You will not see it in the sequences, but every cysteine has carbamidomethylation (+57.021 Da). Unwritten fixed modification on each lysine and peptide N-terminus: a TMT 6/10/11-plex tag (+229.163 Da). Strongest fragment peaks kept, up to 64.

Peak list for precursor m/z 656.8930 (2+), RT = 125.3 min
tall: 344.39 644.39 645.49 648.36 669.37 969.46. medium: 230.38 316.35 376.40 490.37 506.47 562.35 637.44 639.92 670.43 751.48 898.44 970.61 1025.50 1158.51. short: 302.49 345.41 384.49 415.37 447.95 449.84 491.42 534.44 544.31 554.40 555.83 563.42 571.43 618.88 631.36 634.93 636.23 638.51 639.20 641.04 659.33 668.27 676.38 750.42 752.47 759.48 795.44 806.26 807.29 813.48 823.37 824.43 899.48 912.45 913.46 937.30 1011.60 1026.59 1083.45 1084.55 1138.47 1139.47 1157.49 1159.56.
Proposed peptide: NPLDGSVLLR
Conf.: 99%
Mods: only the fixed ones; Formula: C55[13C]4H102N15[15N]O17; Matched intensity: 57%; Backbone bonds with an ion: 7 of 9; Protein: Nectin-4 (NECTIN4, Q96NY8); Position in protein: 106-115; Residues the ladder does not order: P2-L3, G5-S6
Identified fragments: a1 (316.35), b1 (344.39), b3 (554.40), y6 (644.39), y6+i (645.49), p-H2O²⁺ (648.36), b4 (669.37), b4+i (670.43), y7 (759.48), b6-H2O (795.44), b6 (813.48), b7 (912.45), b7+i (913.46), y9 (969.46), y9+i (970.61), b8 (1025.50), b8+i (1026.59), b9 (1138.47), b9+i (1139.47)

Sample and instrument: Organism: Homo sapiens. The sample: extract: streptavidin enrichment of proximity-biotinylated plasma membrane proteins. Proteolysis: trypsin. Setup: Orbitrap Fusion Lumos, CID. Low-resolution MS/MS; allow 0.5 m/z on fragment masses.